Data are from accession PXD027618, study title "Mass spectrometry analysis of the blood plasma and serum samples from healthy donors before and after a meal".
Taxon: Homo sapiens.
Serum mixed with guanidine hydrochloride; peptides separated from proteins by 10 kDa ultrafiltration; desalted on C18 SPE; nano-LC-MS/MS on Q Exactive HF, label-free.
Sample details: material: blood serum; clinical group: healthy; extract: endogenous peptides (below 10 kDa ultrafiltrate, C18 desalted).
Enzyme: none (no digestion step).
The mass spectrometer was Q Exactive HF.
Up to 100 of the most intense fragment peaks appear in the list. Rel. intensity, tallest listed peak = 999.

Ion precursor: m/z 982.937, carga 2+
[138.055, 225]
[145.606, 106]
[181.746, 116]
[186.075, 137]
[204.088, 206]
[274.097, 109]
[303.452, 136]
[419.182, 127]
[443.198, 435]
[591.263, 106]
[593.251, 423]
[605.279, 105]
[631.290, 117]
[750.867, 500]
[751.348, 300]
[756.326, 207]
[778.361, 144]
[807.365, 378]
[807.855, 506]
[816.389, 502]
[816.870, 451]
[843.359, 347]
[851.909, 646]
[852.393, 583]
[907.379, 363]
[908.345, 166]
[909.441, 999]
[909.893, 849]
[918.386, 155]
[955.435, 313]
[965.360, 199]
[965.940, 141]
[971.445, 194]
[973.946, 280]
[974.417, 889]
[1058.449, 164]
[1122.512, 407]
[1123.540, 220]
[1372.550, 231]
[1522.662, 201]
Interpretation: NRGDSTFESKSYKMADE - 0.99
Elemental formula: C81H125N23O32S
Monoisotopic mass: 1963.8582 Da
Bonds covered: 12 of 16
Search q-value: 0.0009
Protein: Fibrinogen alpha chain (FGA, P02671)
Residues: 590-606
Taxon: Homo sapiens
Order not fixed by the main ion series: N1-D4, S5-T6
Identified fragments: 443.20 is b4 | 593.25 is y5 | 605.28 is b11^2 | 631.29 is b6 | 750.87 is b13^2 | 756.33 is y6 | 778.36 is b7 | 807.37 is b14-H2O^2 | 807.86 is b14-NH3^2 | 816.39 is b14^2 | 843.36 is y7 | 851.91 is b15^2 | 907.38 is b8 | 909.44 is b16^2 | 971.45 is y8 | 973.95 is precursor-H2O^2 | 974.42 is precursor-NH3^2 | 1058.45 is y9 | 1122.51 is b10 | 1522.66 is y13